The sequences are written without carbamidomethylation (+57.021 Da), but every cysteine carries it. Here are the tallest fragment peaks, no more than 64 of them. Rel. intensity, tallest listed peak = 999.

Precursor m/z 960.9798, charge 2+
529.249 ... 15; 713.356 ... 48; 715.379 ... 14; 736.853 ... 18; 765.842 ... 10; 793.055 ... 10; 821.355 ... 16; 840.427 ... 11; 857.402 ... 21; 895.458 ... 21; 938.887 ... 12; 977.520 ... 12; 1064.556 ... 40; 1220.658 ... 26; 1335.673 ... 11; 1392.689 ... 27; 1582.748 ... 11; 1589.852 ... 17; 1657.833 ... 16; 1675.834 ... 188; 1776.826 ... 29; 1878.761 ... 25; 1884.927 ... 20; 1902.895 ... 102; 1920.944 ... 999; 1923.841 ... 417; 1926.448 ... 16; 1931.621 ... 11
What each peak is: prec+ (1920.944) | y16+ (1675.834) | y9+ (1064.556) | y13+ (1392.689) | y11+ (1220.658) | b10+ (857.402) | y16-H2O+ (1657.833) | y8+ (977.520) | y12+ (1335.673)
Proposed peptide: GSTPSVGDGVSFNTNNVLR (90%)
Calculated monoisotopic mass: 1919.9337 Da | Backbone bonds with an ion: 6 of 18

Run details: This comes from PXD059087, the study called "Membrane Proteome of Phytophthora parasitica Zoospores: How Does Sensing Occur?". This sample is of Phytophthora nicotianae origin. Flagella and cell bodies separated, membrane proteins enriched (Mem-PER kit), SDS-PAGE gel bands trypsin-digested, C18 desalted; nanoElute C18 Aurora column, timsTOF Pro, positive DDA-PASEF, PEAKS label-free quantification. Experimental condition: material: zoospore flagella membrane fraction; time: zoospore stage; medium: V8 liquid medium, then 2% water agar for 7 days, zoospores released in water; extract: membrane-enriched (Mem-PER), SDS-PAGE gel band in-gel tryptic digest. Protease used: trypsin. The measurements were made on timsTOF Pro.